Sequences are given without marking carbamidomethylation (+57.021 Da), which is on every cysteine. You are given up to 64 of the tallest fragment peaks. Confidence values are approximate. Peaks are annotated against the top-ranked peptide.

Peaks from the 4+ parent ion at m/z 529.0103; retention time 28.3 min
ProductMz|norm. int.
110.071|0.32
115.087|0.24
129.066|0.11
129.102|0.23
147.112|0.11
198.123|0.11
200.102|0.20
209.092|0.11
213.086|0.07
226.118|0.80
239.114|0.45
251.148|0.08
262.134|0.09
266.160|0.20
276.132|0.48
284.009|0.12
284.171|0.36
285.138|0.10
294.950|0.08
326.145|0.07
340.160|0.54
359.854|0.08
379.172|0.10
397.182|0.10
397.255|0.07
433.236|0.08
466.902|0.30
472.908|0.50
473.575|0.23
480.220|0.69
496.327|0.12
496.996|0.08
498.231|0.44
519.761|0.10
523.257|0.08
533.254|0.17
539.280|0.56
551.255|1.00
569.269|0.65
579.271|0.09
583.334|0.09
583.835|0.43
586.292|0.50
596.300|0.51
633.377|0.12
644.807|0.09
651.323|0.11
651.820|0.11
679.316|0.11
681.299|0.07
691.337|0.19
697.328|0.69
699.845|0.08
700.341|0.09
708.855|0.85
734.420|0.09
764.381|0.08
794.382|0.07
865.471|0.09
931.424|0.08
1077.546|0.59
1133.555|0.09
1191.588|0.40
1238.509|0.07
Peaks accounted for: 147.112 = y1 +K | 284.171 = y2 +H | 397.255 = y3 +I | 496.327 = y4 +V | 633.377 = y5 +H | 734.420 = y6 +T | 865.471 = y7 +M | 433.236 = y7^2+ | 1077.546 = y9 +PD | 539.280 = y9^2+ | 359.854 = y9^3+ | 1191.588 = y10 +N | 596.300 = y10^2+ | 708.855 = y12^2+ +PQ | 472.908 = y12^3+ | 239.114 = b2 +TH | 326.145 = b3 +S | 397.182 = b4 +A | 498.231 = b5 +T | 569.269 = b6 +A | 285.138 = b6^2+ | 697.328 = b7 +Q | 794.382 = b8 +P | 129.102 = y1-18 | 266.160 = y2-18 | 651.323 = y11-18^2+ | 651.820 = y11-17^2+ | 699.845 = y12-18^2+ | 700.341 = y12-17^2+ | 764.381 = y13-17^2+ | 379.172 = b4-18 | 480.220 = b5-18 | 551.255 = b6-18 | 276.132 = b6-18^2+ | 679.316 = b7-18 | 340.160 = b7-18^2+ | 681.299 = b13-18^2+ | 198.123 = QP-28 internal | 200.102 = AQ internal | 213.086 = PD internal | 226.118 = QP internal | 251.148 = IH internal | 110.071 = H immonium
Candidates, best first: {"THSATAQPQNPDMTHVIHK": "99%"}
Formula: C89H141N29O29S | Monoisotopic mass: 2112.0171 Da | Precursor error: -2.4 ppm | Backbone bonds with an ion: 16 of 18 | From protein: Endoplasmic reticulum-Golgi intermediate compartment protein 1 (ERGIC1, Q969X5) | Location: 134-152 | Organism: Homo sapiens | Measured neutral mass: 2112.012 Da | Residues whose order the peaks leave open: T1-H2, P11-D12

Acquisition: The sample was prepared from Homo sapiens. Fragmentation: HCD.